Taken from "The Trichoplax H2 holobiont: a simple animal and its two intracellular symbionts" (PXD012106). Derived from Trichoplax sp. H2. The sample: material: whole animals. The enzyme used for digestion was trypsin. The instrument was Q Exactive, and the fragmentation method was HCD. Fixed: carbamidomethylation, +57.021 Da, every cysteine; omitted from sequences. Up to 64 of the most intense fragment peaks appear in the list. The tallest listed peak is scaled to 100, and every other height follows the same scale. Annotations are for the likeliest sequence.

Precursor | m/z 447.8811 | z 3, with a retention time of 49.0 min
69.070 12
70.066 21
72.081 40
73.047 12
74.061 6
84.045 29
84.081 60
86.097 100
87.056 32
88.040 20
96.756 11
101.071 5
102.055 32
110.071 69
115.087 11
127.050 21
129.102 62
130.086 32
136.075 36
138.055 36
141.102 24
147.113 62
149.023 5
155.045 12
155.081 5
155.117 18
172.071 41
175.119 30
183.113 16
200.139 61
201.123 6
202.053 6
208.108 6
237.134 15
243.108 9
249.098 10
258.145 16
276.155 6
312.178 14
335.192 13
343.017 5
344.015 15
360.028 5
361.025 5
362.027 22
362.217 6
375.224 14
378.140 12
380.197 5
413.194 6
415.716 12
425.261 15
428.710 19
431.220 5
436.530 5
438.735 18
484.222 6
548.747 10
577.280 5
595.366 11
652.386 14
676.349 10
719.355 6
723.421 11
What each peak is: 147.113 = y_1; 74.061 = y_1^2; 276.155 = y_2; 375.224 = y_3; 577.280 = y_5; 719.355 = y_7; 428.710 = y_8^2; 129.102 = y_1-H2O; 130.086 = y_1-NH3; 258.145 = y_2-H2O; 484.222 = y_9-H2O^2; 548.747 = y_10-H2O^2; 87.056 = a_1; 200.139 = a_2; 72.081 = V immonium; 84.045 = E-H2O immonium; 84.081 = K-NH3 immonium; 86.097 = L/I immonium; 88.040 = D immonium; 102.055 = E immonium; 110.071 = H immonium
Possible peptides:
* NIEEHAASDVEK (99%)
Modifications: none
Theoretical neutral mass: 1340.6208 Da
Precursor error: +0.5 ppm
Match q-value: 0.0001
Protein match: Uncharacterized protein (TRIADDRAFT_35761, B3RU29)
Location: 105-116
Residues whose order the peaks leave open: N1-E4, S8-D9
Further peaks fit a co-eluting peptide: GNAGGLLHR (2+, m/z 447.75): 172.071 = b_2; 175.119 = y_1; 243.108 = b_3; 312.178 = y_2; 425.261 = y_3; 595.366 = y_5; 652.386 = y_6; 723.421 = y_7